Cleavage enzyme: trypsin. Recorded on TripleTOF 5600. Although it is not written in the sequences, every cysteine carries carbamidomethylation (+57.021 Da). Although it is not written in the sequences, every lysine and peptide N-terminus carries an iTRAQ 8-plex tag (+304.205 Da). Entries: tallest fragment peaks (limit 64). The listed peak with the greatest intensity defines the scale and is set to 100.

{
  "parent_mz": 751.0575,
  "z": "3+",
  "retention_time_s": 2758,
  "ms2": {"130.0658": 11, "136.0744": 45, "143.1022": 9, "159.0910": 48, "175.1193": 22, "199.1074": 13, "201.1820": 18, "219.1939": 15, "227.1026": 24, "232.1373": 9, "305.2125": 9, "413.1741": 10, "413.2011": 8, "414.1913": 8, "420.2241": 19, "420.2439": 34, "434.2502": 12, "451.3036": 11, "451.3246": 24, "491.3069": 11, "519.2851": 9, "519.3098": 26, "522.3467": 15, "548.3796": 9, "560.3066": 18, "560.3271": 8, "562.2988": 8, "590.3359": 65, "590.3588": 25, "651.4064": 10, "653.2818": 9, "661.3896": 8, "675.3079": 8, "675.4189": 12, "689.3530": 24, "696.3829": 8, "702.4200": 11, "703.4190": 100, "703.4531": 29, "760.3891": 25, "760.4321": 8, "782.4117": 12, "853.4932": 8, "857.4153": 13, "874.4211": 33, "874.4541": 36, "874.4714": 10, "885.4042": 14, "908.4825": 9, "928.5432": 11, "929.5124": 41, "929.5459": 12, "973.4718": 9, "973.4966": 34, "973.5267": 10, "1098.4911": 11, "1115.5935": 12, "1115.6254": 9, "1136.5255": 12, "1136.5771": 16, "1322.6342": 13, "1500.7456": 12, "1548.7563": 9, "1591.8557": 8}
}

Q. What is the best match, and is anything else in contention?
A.
  DVAIPEWYVNAESQLGR [99%]

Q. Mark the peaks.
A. 703.4190 = b4, 590.3359 = b3, 159.0910 = imm. W, 136.0744 = imm. Y, 929.5124 = b6, 874.4541 = y8, 420.2439 = b1, 973.4966 = y9, 519.3098 = b2, 760.3891 = y7, 227.1026 = int(PE), 689.3530 = y6, 175.1193 = y1, 560.3066 = y5, 1136.5771 = y10, 199.1074 = int(PE-CO), 1322.6342 = y11, 857.4153 = y8-NH3, 1115.5935 = b7, 491.3069 = a2, 1548.7563 = y13, 232.1373 = y2, 305.2125 = whole tag, 675.3079 = int(PEWYV)

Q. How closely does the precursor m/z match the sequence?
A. The calculated m/z is 751.0602, so the error is -3.6 ppm.

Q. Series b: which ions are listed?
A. b1, b2, b3, b4, b6 and b7.

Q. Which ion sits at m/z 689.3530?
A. The signal at m/z 689.3530 corresponds to y6, namely the last 6 residues (ESQLGR), charge 1+.